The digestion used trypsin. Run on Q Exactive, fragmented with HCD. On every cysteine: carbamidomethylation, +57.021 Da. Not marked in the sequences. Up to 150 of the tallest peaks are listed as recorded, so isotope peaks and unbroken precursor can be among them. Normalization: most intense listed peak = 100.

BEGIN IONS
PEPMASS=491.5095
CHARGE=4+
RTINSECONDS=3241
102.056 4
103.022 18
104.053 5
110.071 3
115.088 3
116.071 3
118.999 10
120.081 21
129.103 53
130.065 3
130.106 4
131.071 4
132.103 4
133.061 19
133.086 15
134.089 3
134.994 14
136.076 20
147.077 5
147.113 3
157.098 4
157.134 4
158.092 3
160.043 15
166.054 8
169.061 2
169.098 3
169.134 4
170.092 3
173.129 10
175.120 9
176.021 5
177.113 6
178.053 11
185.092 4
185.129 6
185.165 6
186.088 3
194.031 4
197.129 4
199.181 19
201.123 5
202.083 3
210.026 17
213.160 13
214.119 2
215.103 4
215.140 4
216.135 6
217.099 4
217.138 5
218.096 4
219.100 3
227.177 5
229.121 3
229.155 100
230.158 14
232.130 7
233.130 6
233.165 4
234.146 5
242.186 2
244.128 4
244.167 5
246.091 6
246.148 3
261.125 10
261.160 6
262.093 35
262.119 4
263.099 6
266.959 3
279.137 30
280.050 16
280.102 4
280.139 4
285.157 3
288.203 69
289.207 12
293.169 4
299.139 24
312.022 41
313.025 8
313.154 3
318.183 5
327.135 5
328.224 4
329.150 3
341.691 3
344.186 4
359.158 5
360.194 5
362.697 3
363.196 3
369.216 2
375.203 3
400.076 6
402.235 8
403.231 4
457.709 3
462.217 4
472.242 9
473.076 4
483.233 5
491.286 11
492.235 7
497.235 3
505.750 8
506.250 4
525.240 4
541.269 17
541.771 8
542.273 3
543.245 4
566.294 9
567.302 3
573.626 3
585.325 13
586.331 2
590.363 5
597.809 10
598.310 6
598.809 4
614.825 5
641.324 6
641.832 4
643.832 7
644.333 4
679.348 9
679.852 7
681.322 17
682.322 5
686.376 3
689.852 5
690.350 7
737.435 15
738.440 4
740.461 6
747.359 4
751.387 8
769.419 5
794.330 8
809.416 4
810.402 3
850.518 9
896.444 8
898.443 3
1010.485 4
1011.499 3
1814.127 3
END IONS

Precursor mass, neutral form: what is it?
From (m/z − 1.00728) × 4 we get 1962.009 Da.

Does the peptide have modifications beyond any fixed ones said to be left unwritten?
Modifications to report: none.

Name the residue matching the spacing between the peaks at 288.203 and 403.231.
The distance between the peaks is 115.028, which fits the residue mass of aspartate (D), 115.027.

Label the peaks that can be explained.
136.076  Y immonium
158.092  y1-17
169.134  b3-18(2+)
175.120  y1
199.181  a2
227.177  b2
288.203  y2
289.207  y2 13C
293.169  b5(2+)
341.691  b6(2+)
359.158  int KDD
369.216  int PSLA
403.231  y3
472.242  int LKDD
497.235  y8-17(2+)
505.750  y8(2+)
506.250  y8(2+) 13C
541.269  y9(2+)
541.771  y9(2+) 13C
542.273  y9(2+) 13C2
566.294  y4
585.325  b5
586.331  b5 13C
597.809  y10(2+)
598.310  y10(2+) 13C
598.809  y10(2+) 13C2
641.324  y11(2+)
681.322  y5
682.322  y5 13C
689.852  y12(2+)
690.350  y12(2+) 13C
747.359  y13(2+)
769.419  b7
809.416  y6
896.444  y7
1010.485  y8

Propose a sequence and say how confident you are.
#1 LLKDDPSLANSKDYDLR [firm]

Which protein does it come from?
non-specific serine/threonine protein kinase (AXG93_2752s1760, A0A176VUW8), residues 69 to 85.